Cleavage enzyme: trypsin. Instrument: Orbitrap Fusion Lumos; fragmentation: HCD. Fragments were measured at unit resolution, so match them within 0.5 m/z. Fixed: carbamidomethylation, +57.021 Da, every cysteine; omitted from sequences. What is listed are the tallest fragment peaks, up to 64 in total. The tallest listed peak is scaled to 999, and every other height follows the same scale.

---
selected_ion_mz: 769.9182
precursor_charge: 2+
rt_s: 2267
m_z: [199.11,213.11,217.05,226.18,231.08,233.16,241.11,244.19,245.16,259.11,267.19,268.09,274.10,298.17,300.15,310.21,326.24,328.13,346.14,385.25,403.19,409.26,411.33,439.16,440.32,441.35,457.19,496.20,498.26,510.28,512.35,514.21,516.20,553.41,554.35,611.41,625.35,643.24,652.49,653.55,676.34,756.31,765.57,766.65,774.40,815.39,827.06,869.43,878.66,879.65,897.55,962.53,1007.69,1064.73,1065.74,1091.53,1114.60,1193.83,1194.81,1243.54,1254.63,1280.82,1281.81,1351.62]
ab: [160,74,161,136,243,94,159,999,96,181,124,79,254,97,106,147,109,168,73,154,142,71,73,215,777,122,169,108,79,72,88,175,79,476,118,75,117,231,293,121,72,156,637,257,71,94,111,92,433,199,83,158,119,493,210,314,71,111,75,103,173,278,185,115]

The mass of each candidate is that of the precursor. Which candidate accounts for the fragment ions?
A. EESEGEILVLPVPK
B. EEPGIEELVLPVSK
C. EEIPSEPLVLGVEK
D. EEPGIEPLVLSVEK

Which one? A, EESEGEILVLPVPK.

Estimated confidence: 99%
Peak assignments: 244.19: y2, 440.32: y4, 553.41: y5, 652.49: y6, 765.57: y7, 878.66: y8, 1007.69: y9, 1064.73: y10, 1193.83: y11, 1280.82: y12, 259.11: b2, 346.14: b3, 774.40: b7, 226.18: y2-H2O, 326.24: y3-NH3, 241.11: b2-H2O, 328.13: b3-H2O, 457.19: b4-H2O, 514.21: b5-H2O, 643.24: b6-H2O, 756.31: b7-H2O, 869.43: b8-H2O, 231.08: a2, 441.35: y4 M+1, 554.35: y5 M+1, 653.55: y6 M+1, 766.65: y7 M+1, 879.65: y8 M+1, 1065.74: y10 M+1, 1194.81: y11 M+1, 1281.81: y12 M+1